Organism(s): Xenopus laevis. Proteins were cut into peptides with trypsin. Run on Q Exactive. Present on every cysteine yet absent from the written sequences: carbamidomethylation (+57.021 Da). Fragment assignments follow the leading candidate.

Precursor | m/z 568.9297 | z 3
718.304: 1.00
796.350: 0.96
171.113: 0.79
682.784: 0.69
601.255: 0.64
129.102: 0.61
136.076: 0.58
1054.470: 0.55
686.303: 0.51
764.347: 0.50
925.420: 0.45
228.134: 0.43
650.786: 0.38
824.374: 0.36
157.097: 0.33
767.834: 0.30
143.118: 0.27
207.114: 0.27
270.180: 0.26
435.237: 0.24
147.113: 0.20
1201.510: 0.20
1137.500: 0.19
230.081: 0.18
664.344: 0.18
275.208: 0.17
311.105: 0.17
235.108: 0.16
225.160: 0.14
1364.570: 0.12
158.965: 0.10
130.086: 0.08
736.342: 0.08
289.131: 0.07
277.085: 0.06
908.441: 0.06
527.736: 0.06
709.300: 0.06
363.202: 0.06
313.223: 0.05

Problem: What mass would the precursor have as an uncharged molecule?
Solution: It comes to 1703.767 Da, via (m/z − 1.00728) × 3.

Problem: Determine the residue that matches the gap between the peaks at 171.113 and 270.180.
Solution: The observed gap, 99.067, agrees with the residue mass of valine (V), 99.068.

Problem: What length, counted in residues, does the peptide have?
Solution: 14 residues.

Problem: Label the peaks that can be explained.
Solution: 129.102 y1-18 | 130.086 y1-17 | 136.076 Y immonium | 143.118 a2 | 147.113 y1 | 157.097 internal GV | 171.113 b2 | 207.114 internal AY-28 | 228.134 internal GVA | 235.108 internal AY | 270.180 b3 | 275.208 y2 | 277.085 internal M[Oxidation]E | 289.131 internal CK | 311.105 internal YM[Oxidation] | 435.237 y3 | 527.736 y8^2+ | 601.255 y9^2+ | 650.786 y10-64^2+ | 664.344 y5 | 682.784 y10^2+ | 686.303 y11-64^2+ | 709.300 y11-18^2+ | 718.304 y11^2+ | 764.347 y13-64^2+ | 767.834 y12^2+ | 796.350 y13^2+ | 824.374 y6 | 925.420 y7 | 1054.470 y8 | 1137.500 y9-64 | 1201.510 y9 | 1364.570 y10

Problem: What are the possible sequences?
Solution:
1. IGVAYM[Oxidation]ETCTQCKK	99%

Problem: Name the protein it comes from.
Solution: Vitellogenin-B2 (vtgb1.S, A0A8J0V274), residues 196 to 209 (other genes whose proteins hold it: 1).

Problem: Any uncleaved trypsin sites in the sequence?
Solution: The chain stayed uncut after K13, which makes 1.

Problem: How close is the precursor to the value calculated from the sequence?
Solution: Theoretical m/z = 568.9300, thus error = -0.5 ppm.

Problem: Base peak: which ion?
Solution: The identity of the m/z 718.304 peak is y11^2+: the last 11 residues (AYMETCTQCKK), charge 2+.